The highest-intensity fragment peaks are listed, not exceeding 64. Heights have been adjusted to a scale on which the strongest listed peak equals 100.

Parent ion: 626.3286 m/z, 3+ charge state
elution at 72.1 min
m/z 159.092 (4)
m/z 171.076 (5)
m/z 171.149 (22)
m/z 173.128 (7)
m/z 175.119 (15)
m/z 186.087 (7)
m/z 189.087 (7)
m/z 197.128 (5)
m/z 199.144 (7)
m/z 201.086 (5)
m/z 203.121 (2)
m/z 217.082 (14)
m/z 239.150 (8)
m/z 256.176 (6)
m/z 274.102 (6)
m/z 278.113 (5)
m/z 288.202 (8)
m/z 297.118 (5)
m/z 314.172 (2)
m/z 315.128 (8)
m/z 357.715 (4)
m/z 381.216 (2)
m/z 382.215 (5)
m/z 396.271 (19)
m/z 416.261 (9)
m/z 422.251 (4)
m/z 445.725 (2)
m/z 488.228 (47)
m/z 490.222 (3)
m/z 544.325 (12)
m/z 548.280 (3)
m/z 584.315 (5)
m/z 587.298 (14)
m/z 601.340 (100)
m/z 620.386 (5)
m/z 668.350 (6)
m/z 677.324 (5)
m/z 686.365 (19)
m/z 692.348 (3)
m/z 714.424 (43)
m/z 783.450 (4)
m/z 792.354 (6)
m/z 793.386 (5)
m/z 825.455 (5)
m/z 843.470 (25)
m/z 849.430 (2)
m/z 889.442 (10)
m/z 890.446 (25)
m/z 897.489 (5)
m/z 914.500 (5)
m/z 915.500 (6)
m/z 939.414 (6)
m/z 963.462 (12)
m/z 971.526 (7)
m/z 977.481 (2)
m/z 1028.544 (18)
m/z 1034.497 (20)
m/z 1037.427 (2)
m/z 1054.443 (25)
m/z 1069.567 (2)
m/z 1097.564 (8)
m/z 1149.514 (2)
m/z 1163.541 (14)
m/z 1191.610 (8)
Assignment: VRPC[Dioxidation]VVYGGAEIGQQIR (90%)
Precursor error: +0.8 ppm
Backbone bonds with an ion: 15 of 16
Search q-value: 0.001
Residues the ladder does not order: P3-C4
Peak identities:
175.119,y1+
288.202,y2+
416.261,y3+
544.325,y4+
601.340,y5+
714.424,y6+
357.715,y6++
843.470,y7+
914.500,y8+
971.526,y9+
1028.544,y10+
1191.610,y11+
889.442,y16++
256.176,b2+
488.228,b4+
587.298,b5+
686.365,b6+
849.430,b7+
963.462,b9+
1034.497,b10+
1163.541,b11+
584.315,y5-NH3+
825.455,y7-H2O+
897.489,y8-NH3+
239.150,b2-NH3+
668.350,b6-H2O+
171.149,internal-VV-CO
186.087,internal-GQ
199.144,internal-VV
201.086,internal-AE
278.113,internal-YGG
314.172,internal-AEI
315.128,internal-GGAE
915.500,y8+ isotope

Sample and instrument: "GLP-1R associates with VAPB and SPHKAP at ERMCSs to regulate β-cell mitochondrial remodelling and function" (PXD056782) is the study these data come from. Sampled organism(s): Rattus norvegicus. The sample: material: beta cell line (insulinoma cells); extract: anti-FLAG co-immunoprecipitate, on-bead tryptic digest. Proteolytic enzyme: trypsin. The measurements used Q Exactive as the mass spectrometer and HCD for fragmentation.